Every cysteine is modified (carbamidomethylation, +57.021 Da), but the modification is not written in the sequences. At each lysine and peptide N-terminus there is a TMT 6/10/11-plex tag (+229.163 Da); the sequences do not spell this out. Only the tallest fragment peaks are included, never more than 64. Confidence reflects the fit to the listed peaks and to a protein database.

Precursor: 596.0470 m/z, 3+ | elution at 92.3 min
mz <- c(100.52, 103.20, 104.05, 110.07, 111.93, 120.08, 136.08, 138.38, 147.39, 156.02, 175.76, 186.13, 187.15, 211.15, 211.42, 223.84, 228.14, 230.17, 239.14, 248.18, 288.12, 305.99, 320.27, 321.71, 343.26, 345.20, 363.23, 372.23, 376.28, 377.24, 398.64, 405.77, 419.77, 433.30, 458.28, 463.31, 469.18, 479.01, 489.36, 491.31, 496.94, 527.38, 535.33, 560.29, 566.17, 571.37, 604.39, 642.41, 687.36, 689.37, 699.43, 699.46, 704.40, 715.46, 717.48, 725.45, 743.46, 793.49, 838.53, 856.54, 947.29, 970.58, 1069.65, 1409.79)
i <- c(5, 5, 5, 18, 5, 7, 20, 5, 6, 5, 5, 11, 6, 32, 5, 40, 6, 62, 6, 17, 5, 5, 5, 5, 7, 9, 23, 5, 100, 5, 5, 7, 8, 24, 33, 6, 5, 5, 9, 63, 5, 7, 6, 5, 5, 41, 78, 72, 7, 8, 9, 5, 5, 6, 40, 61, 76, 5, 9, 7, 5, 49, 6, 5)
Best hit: DILATINVILDK
Match probability: 90%
Mods: only the fixed ones
Theoretical neutral mass: 1785.1017 Da
Precursor error: +9.8 ppm
Intensity explained: 64%
Bond coverage: 11 of 11
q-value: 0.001
Protein: Adhesion G protein-coupled receptor F5 (Adgrf5, G5E8Q8)
Protein positions: 793-804
Organism: Mus musculus
Neutral mass: 1785.119 Da
Peak labels:
228.14 → internal IN
230.17 → tag ion
345.20 → b1
376.28 → y1
458.28 → b2
491.31 → y2
571.37 → b3
604.39 → y3
642.41 → b4
699.46 → y4-H2O
715.46 → a5
717.48 → y4
725.45 → b5-H2O
743.46 → b5
838.53 → b6-H2O
856.54 → b6
970.58 → b7
1069.65 → b8

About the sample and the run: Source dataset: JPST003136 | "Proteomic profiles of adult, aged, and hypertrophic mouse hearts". This one is from Mus musculus. Experimental condition: strain: C57BL/6J; material: heart left ventricle. Protein cleavage by trypsin. Spectra from Q Exactive, fragmentation method HCD.